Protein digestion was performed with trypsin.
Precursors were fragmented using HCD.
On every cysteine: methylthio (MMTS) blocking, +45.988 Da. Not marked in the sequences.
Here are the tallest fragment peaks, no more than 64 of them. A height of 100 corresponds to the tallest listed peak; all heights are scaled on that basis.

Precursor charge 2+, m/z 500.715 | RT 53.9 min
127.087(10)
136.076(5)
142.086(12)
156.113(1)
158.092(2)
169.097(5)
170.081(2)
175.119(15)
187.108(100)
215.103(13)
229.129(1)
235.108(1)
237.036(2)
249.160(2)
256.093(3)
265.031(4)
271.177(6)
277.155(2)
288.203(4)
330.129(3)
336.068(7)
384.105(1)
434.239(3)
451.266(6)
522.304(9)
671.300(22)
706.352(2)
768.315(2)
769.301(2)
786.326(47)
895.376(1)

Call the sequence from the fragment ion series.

Precursor m/z 500.715 at 2+ works out to 999.415 Da neutral mass.

y fragments, read from the C-terminus, starting with one water and one proton (19.018):
y1 175.119: +156.101 = R
y2 288.203: +113.084 = L/I
y3 451.266: +163.063 = Y
y4 522.304: +71.038 = A
y5 671.300: +148.996 = C(+45.99)
y6 786.326: +115.026 = D
What is left from the last y ion to MH+: 214.10 = a mass that would fit D + V

b ions in order from the N-terminus, measured from a proton (1.007):
b2 215.103: +214.096 = a mass that would fit D + V
b3 330.129: +115.026 = D

That gives [214.096 Da]DCAYLR; these steps do not settle the rest. L stands for leucine or isoleucine, which have the same mass.

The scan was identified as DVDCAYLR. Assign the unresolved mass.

214.096: DV, 214.095 by calculation
Calculated mass 999.415 Da; observed 999.415 Da.

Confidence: confident, 99%
Explained peaks: 136.076 = immonium Y, 158.092 = y1-NH3, 175.119 = y1, 187.108 = a2, 215.103 = b2, 235.108 = int(AY), 237.036 = int(DC-CO), 249.160 = int(YL-CO), 265.031 = int(DC), 271.177 = y2-NH3, 277.155 = int(YL), 288.203 = y2, 330.129 = b3, 336.068 = int(DCA), 384.105 = int(CAY), 434.239 = y3-NH3, 451.266 = y3, 522.304 = y4, 671.300 = y5, 768.315 = y6-H2O, 769.301 = y6-NH3, 786.326 = y6